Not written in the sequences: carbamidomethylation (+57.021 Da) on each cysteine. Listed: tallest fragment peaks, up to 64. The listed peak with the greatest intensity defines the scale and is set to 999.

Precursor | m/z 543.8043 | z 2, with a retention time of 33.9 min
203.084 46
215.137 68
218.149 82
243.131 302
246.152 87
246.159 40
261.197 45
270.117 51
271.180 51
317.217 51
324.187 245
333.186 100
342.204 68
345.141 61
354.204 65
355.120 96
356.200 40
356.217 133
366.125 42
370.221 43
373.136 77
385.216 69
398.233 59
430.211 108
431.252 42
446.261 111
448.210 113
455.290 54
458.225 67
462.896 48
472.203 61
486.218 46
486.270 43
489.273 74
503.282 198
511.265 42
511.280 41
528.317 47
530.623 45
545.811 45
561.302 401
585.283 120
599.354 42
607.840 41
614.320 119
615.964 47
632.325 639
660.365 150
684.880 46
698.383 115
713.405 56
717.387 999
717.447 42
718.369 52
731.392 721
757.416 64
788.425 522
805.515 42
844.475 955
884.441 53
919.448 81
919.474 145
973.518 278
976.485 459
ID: LELVEGDALK
Confidence in the match: 0.99
Elemental formula: C48H83N11O17
Matched intensity: 40%
Bond coverage: 6 of 9
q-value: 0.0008
Marked peaks: 844.475 (y8+), 731.392 (y7+), 632.325 (y6+), 243.131 (b2+), 973.518 (y9+), 503.282 (y5+), 356.217 (b3+), 614.320 (y6-H2O+), 446.261 (y4+), 373.136 (internal-EGDA), 215.137 (a2+), 342.204 (internal-ELV), 455.290 (b4+)

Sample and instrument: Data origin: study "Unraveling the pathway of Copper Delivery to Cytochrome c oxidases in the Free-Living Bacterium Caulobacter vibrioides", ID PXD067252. The biological material was derived from Caulobacter vibrioides NA1000. Conditions of this sample: strain: NA1000; material: whole cells. Protease used: trypsin. Analysis was carried out on timsTOF Pro.